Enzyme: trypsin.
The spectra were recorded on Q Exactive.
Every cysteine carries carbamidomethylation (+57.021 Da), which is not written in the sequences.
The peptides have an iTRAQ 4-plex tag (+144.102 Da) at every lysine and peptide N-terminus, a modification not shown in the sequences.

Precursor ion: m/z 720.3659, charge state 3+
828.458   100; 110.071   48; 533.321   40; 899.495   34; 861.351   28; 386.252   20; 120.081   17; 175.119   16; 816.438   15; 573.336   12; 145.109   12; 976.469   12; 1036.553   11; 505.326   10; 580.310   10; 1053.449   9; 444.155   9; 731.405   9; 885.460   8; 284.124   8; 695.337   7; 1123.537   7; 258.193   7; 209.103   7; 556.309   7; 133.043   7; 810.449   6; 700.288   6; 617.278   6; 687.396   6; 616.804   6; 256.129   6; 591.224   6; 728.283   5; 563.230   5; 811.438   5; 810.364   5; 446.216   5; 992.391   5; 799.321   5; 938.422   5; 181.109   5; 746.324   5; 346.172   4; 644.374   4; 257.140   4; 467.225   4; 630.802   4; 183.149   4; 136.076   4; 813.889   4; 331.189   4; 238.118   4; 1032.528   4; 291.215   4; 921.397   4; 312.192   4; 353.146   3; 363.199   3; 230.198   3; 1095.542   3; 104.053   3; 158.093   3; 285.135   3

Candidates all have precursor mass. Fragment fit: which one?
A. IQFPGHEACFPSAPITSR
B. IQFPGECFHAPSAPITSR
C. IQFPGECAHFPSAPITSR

B (IQFPGECFHAPSAPITSR). Series b and y, matched ions: 11 for A, 17 for B and 13 for C.

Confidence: 99%
Fragment assignments: 175.119 y(1), 363.199 y(3), 573.336 y(5), 644.374 y(6), 731.405 y(7), 828.458 y(8), 899.495 y(9), 1036.553 y(10), 813.889 y(15)++, 258.193 b(1), 386.252 b(2), 533.321 b(3), 687.396 b(5), 816.438 b(6), 976.469 b(7), 1123.537 b(8), 630.802 b(9)++, 158.093 y(1)-NH3, 346.172 y(3)-NH3, 556.309 y(5)-NH3, 810.449 y(8)-H2O, 811.438 y(8)-NH3, 230.198 a(1), 505.326 a(3), 1095.542 a(8), 181.109 int. HA-CO, 209.103 int. HA, 238.118 int. APS-H2O, 256.129 int. APS, 257.140 int. FH-CO, 284.124 int. PGE, 285.135 int. FH, 312.192 int. PIT, 444.155 int. PGEC, 591.224 int. PGECF, 728.283 int. PGECFH, 110.071 H immonium, 120.081 F immonium, 133.043 C(cam) immonium, 145.109 tag ion